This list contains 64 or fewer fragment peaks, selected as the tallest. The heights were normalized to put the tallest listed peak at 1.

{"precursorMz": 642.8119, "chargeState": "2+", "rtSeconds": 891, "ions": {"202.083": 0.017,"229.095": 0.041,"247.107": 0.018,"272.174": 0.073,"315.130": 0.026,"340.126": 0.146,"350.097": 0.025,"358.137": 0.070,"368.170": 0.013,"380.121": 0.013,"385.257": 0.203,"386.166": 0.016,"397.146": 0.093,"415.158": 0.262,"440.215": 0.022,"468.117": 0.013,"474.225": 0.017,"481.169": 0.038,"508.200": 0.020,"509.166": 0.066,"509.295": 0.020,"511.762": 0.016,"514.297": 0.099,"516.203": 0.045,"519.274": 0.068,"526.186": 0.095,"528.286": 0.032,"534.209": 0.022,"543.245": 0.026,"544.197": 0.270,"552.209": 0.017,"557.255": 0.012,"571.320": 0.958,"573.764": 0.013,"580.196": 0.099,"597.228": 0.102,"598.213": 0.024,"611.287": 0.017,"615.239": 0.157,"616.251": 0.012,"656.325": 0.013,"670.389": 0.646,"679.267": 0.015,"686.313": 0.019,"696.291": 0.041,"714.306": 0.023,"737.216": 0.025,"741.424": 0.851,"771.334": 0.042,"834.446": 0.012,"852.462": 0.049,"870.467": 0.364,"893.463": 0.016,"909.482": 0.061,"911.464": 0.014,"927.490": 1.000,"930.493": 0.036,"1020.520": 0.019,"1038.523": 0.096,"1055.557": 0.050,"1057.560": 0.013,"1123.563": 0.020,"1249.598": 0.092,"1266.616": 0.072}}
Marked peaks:
| m/z | ion |
|---|---|
| 272.17 | y2 |
| 385.26 | y3 |
| 514.30 | y4 |
| 571.32 | y5 |
| 670.39 | y6 |
| 741.42 | y7 |
| 870.47 | y8 |
| 927.49 | y9 |
| 1055.56 | y10 |
| 528.29 | y10^2 |
| 358.14 | b4 |
| 415.16 | b5 |
| 544.20 | b6 |
| 615.24 | b7 |
| 714.31 | b8 |
| 771.33 | b9 |
| 852.46 | y8-H2O |
| 909.48 | y9-H2O |
| 1038.52 | y10-NH3 |
| 519.27 | y10-H2O^2 |
| 340.13 | b4-H2O |
| 397.15 | b5-H2O |
| 526.19 | b6-H2O |
| 597.23 | b7-H2O |
| 598.21 | b7-NH3 |
| 696.29 | b8-H2O |
| 202.08 | a3 |
| 516.20 | a6 |
| 686.31 | a8 |
| 315.13 | QGE internal |
| 386.17 | QGEA internal |
Peptide: [Formyl]-GGSQGEAVGELPR
ID confidence: likely
Next best: GGS[Formyl]QGEAVGELPR, unlikely
Source protein: 2',3'-cyclic-nucleotide 3'-phosphodiesterase (Cnp, P16330) | Position in protein: 356-368 | Species: Mus musculus | Neutral mass: 1283.609 Da

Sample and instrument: The sample is from Mus musculus. Experimental condition: extract: BONCAT-labelled protein enrichment (DBCO beads). Proteolysis: trypsin. Run on timsTOF Pro.